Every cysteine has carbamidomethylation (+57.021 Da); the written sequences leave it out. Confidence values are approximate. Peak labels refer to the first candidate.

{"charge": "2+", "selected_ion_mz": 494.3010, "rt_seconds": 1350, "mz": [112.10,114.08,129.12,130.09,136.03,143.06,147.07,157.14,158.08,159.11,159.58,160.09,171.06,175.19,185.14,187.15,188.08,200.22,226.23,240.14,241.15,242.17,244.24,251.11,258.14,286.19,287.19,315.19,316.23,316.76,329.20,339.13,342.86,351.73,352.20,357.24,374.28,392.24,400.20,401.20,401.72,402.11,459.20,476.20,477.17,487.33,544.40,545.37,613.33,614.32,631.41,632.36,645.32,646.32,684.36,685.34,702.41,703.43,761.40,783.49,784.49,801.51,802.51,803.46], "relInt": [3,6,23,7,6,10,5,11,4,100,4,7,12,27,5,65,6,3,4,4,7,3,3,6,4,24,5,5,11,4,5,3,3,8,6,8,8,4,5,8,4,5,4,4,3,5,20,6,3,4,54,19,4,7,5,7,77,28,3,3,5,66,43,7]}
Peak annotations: 175.19 y1 +R, 374.28 y3 +AK, 487.33 y4 +L, 544.40 y5 +G, 631.41 y6 +S, 316.23 y6(2+), 702.41 y7 +A, 801.51 y8 +V, 401.20 y8(2+), 187.15 b2 +SV, 286.19 b3 +V, 157.14 y1-18, 613.33 y6-18, 684.36 y7-18, 783.49 y8-18, 784.49 y8-17, 339.13 b4-18, 159.11 a2, 258.14 a3, 329.20 a4, 545.37 y5 M+1, 632.36 y6 M+1, 703.43 y7 M+1, 802.51 y8 M+1
Suggested sequence: SVVASGLAKR - almost certain
Modifications: none
Chemical formula: C42H78N14O13
Theoretical neutral mass: 986.5873 Da
Explained intensity: 72%
Backbone bonds with an ion: 7 of 9
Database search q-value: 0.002
Residues the ladder does not order: S1-V2, A8-K9

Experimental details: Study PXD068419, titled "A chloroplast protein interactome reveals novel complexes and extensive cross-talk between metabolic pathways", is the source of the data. Biological source: Chlamydomonas reinhardtii. Conditions of this sample: material: cells; genotype: expressing Venus-3xFLAG-tagged chloroplast protein; treatment: anti-FLAG affinity purification; medium: TP medium, air bubbling, 150 umol photons m-2 s-1 light; extract: FLAG pull-down eluate, in-gel tryptic digest. The sample was digested using trypsin. Measurements were performed with Orbitrap Fusion Lumos as the instrument. Fragment tolerance: 0.5 m/z.